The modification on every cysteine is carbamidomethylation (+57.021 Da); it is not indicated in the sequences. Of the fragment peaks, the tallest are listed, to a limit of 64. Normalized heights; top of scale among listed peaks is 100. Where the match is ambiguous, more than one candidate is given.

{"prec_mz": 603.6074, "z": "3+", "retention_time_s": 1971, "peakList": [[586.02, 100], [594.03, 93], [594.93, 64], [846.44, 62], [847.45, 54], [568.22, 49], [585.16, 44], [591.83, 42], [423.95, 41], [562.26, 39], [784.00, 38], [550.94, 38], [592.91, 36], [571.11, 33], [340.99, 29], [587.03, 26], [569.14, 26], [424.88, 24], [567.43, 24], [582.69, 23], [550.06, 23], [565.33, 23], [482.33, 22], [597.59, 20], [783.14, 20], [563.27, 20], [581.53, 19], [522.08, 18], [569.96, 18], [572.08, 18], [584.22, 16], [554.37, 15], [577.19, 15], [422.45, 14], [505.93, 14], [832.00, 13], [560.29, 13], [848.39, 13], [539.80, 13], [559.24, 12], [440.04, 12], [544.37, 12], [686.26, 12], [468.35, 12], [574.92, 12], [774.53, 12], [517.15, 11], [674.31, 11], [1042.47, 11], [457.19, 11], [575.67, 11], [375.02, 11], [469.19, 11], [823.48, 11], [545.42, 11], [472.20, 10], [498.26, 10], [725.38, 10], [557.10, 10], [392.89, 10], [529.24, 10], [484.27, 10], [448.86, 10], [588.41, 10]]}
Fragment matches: y3 at 457.19, y4 at 585.16, y5 at 686.26, y6 at 846.44, y8 at 1042.47, b3 at 340.99, b8^2 at 482.33, b9^2 at 562.26, b13^2 at 832.00
Proposed sequence: DKPHECPVCTQYFK
Confidence: 0.99
Could also be: none found
Modifications: only the fixed ones; Monoisotopic mass: 1807.8022 Da; Precursor error: -1.0 ppm; Cleavages seen: 7 of 13; Observed mass: 1807.800 Da; Order not shown by the fragments: D1-P3, H4-C6, P7-V8, Y12-F13

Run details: Digestion enzyme: trypsin. For these spectra the fragmentation method was CID. Fragment tolerance: 0.5 m/z.